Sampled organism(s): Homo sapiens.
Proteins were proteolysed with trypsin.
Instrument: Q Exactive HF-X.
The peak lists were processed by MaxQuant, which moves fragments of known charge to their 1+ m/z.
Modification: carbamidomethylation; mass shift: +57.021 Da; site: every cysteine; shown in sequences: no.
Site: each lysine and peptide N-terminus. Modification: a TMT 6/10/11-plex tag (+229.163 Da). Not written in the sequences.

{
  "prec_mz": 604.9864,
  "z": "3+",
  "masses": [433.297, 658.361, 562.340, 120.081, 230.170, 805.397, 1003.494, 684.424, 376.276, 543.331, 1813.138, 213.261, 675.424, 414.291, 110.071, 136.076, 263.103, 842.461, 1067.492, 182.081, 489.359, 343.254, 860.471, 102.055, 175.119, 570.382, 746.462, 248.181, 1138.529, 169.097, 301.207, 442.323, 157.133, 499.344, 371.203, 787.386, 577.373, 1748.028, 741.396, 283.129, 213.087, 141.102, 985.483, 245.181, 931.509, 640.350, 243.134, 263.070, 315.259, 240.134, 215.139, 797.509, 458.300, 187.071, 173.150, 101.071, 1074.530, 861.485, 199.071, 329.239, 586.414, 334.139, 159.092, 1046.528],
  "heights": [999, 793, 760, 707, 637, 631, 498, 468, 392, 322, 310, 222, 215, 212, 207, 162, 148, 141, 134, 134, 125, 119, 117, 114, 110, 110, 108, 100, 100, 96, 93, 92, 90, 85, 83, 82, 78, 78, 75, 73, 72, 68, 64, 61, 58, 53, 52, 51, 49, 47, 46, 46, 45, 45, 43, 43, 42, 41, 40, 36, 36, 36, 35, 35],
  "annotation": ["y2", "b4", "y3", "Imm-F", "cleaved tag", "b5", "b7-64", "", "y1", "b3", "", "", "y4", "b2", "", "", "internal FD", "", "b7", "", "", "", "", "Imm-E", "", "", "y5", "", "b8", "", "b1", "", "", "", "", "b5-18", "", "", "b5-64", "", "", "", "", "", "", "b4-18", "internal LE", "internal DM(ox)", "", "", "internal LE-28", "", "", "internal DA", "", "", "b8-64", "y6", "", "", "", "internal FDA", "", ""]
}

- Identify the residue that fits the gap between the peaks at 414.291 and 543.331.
  Subtraction gives 129.040, which matches the residue mass of glutamate (E) (129.043).

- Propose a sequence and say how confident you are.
  ALEDM(ox)FDALEGK
Estimated confidence: almost certain, 99%
Lower-ranked matches: none

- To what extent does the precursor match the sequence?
  The theoretical value, m/z 604.9866, yields a relative error of -0.4 ppm.

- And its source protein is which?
  Carnitine O-palmitoyltransferase 2, mitochondrial (CPT2, P23786), residues 643 to 654.